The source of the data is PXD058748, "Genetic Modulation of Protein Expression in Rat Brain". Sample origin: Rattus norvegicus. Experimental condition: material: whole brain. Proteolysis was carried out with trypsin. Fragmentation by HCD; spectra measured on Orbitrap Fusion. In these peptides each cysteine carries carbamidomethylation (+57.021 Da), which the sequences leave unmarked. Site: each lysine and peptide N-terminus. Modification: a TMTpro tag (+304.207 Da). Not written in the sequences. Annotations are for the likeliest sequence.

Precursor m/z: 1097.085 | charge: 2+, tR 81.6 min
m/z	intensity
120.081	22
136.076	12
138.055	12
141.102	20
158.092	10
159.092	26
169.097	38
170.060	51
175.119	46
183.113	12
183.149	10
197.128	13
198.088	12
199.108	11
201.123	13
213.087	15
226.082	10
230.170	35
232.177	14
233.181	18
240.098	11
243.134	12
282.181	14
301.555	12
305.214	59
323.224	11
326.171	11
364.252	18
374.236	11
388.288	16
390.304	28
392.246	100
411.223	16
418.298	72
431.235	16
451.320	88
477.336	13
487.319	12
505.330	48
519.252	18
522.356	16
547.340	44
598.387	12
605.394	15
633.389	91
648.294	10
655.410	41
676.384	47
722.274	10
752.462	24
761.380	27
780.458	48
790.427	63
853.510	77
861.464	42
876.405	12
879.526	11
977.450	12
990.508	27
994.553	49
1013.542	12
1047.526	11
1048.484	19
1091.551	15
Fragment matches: y1+ 451.32, y2+ 598.39, y3+ 655.41, y5+ 853.51, y6+ 1013.54, b1+ 392.25, b2+ 505.33, b3+ 633.39, b4+ 780.46, b5+ 879.53, b6+ 994.55, b2-H2O+ 487.32, a1+ 364.25, a2+ 477.34, a3+ 605.39, a4+ 752.46, immonium F 120.08, immonium W 159.09, tag ion 305.21
Putative peptide: SIQFVDWCPTGFK 0.99
Modified residues: only the fixed ones; Elemental formula: C90[13C]14H155N19[15N]4O26S; Calculated mass: 2192.1585 Da; Matched intensity: 44%; Bond coverage: 11 of 12; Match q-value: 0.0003